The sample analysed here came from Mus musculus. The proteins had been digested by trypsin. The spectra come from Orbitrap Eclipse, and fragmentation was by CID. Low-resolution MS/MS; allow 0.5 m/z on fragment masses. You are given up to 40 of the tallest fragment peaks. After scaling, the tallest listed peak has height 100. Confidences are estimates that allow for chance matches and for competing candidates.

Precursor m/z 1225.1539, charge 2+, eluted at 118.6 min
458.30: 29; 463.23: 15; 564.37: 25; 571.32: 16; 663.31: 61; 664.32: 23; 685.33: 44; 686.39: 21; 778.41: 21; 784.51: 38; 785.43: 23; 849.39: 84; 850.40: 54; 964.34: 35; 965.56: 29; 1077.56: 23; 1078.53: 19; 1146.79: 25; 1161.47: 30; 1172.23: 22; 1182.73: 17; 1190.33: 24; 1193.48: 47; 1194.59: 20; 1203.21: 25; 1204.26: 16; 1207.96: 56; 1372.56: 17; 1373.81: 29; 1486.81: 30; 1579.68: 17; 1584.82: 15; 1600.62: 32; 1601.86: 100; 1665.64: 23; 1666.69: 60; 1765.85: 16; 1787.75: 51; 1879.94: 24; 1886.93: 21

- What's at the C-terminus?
  Residue: lysine (K).

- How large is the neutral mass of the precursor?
  From (m/z − 1.00728) × 2 we get 2448.293 Da.

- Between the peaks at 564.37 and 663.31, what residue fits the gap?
  The residue matching the gap of 98.94 is valine (V), residue mass 99.07.

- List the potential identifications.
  {"[TMT6plex]-VELNVSC[Carbamidomethyl]NNLLDADVTSK[TMT6plex]": "99%"}

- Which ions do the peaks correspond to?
  849.39 y6
663.31 y4
850.40 y6 13C
685.33 b4
784.51 b5
964.34 y7
1600.62 b12
458.30 b2
564.37 y3
1190.33 y9
1665.64 y13
664.32 y4 13C
785.43 b5 13C
1077.56 y8
778.41 y5
686.39 b4 13C
1078.53 y8 13C
1372.56 b10
571.32 b3
463.23 y2

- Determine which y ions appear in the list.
  y2, y3, y4, y5, y6, y7, y8, y9 and y13.

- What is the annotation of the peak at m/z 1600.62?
  The peak at m/z 1600.62 is assigned to b12, which represents the first 12 residues (VELNVSCNNLLD), charge 1+.

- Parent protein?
  Copine-3 (Cpne3, Q8BT60), residues 9 to 26.